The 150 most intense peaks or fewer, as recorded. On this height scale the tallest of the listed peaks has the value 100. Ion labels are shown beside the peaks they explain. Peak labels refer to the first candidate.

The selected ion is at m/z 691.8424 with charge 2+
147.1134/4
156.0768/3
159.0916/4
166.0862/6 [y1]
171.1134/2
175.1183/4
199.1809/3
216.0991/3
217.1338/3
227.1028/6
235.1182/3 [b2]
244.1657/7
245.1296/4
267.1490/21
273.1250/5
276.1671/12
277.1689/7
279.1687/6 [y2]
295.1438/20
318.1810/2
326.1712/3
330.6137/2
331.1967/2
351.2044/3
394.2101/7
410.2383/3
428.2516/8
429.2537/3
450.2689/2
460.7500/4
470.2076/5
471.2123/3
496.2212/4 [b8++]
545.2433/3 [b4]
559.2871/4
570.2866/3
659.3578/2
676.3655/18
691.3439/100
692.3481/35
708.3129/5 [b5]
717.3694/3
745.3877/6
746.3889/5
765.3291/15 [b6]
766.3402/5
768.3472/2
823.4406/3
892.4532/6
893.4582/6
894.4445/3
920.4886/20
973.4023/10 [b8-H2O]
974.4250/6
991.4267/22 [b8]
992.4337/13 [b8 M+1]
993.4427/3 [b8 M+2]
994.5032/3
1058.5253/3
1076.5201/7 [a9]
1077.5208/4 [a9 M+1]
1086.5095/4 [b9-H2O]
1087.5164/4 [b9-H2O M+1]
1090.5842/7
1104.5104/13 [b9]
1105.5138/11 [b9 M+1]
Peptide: HPYFYGPELLF (confident, 99%)
Modifications: none
Chemical formula: C71H91N13O16
Mass error: -0.3 ppm
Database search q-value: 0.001
Neutral mass: 1381.670 Da
Cleavage: one end was not made by the enzyme
Order not fixed by the main ion series: H1-P2, Y3-F4, P7-E8

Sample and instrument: Digestion was done with trypsin. Spectra from Orbitrap Exploris 240, fragmentation method HCD.